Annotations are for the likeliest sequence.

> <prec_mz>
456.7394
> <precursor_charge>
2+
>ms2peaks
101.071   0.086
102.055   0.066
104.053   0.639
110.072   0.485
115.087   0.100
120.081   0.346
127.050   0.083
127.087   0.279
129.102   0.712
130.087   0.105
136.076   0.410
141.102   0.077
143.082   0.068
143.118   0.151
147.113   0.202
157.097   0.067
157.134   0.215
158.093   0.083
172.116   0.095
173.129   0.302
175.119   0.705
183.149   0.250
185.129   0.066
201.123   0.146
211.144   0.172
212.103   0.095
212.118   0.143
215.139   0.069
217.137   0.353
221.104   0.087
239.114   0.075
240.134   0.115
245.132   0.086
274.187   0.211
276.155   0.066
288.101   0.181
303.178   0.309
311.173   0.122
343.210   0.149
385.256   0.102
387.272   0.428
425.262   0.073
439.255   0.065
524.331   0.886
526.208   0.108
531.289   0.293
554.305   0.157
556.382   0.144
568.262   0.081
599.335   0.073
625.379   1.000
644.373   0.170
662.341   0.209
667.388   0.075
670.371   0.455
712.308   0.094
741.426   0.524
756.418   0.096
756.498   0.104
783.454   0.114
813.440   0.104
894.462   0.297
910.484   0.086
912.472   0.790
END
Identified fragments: Imm-M = 104.053; Imm-H = 110.072; y1-NH3 = 158.093; y1 = 175.119; y2 = 274.187; b3 = 288.101; y3 = 387.272; y4 = 524.331; b5 = 526.208; y5 = 625.379; y6 = 756.418; y7 = 813.440; precursor = 912.472
Likeliest peptide: [Formyl]-AGMTHIVR
ID confidence: 90%
Modifications: formylation on the N-terminus
Calculated mass: 911.4647 Da
Mass error: -0.5 ppm
Bond coverage: 7 of 7
Protein match: Large ribosomal subunit protein uL3 (Rpl3, P27659)
Location: 51-58
Measured neutral mass: 911.464 Da
Order taken from the database: none

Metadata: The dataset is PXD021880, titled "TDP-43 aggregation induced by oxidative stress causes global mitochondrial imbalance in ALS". Sample species: Mus musculus. Digestion enzyme: trypsin. Instrument of acquisition: Q Exactive HF. Processing: isotope clusters collapsed and converted to charge 1; other peaks left as measured.